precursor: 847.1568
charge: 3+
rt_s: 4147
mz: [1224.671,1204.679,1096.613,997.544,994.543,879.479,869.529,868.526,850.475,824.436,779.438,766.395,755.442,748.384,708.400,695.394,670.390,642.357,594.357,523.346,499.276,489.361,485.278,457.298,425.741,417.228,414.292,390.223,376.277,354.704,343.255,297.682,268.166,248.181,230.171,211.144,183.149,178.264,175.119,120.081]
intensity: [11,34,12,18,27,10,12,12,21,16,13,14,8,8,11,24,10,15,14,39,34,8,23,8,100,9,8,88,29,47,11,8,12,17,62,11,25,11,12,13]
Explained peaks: 376.277 -> y1+, 489.361 -> y2+, 642.357 -> b3+, 755.442 -> b4+, 868.526 -> b5+, 779.438 -> y13-NH3++, 120.081 -> imm(F), 230.171 -> tag ion, 869.529 -> b5+ iso1
Putative IDs:
- (tmt)-FQHIIPISAVTGEGIEELK(tmt): 0.90
Molecular formula: C111[13C]8H193N25[15N]2O33; Explained intensity: 20%; Backbone bonds with an ion: 5 of 18; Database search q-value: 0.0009; Observed mass: 2538.449 Da

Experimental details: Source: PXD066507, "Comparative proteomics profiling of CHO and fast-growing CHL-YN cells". Sample source (organism): Cricetulus griseus. Proteins were proteolysed with trypsin. Acquisition details: instrument Orbitrap Fusion Lumos, fragmentation HCD.